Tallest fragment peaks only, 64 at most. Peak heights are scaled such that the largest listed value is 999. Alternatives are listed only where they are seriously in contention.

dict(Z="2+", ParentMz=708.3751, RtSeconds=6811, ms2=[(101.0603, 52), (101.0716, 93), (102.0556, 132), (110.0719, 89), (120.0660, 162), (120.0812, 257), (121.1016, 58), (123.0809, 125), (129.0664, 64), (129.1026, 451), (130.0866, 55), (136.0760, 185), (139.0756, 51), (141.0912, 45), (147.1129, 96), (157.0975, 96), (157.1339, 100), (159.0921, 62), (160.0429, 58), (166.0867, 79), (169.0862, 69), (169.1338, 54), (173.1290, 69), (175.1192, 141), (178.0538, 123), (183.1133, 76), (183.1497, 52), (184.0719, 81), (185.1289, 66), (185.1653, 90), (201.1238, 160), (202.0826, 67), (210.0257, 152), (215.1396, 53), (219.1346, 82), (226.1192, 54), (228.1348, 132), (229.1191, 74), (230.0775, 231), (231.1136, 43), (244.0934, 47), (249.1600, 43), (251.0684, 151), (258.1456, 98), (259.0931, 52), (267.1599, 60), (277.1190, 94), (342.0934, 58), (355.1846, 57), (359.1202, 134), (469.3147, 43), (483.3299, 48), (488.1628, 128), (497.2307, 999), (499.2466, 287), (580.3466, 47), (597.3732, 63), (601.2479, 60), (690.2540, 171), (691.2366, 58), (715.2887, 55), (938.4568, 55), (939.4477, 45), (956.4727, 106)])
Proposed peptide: NDEELNKLLAGVT
Confidence: firm
Could also be: none
Modifications: none
Calculated monoisotopic mass: 1414.7304 Da
Precursor error: +3.7 ppm
Intensity explained: 25%
Order not fixed by the main ion series: N1-D2, K7-L8, L9-G11
What each peak is:
y1-H2O+	102.0556
y1+	120.0660
y2-H2O+	201.1238
a2+	202.0826
y2+	219.1346
internal AGV	228.1348
b2+	230.0775
y3-H2O+	258.1456
b3-NH3+	342.0934
b3+	359.1202
internal LNKL	469.3147
b4+	488.1628
b5+	601.2479
b6+	715.2887
b8-H2O+	938.4568
b8-NH3+	939.4477
b8+	956.4727

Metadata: Protease for the digest: trypsin. Instrument and fragmentation method: Q Exactive, HCD.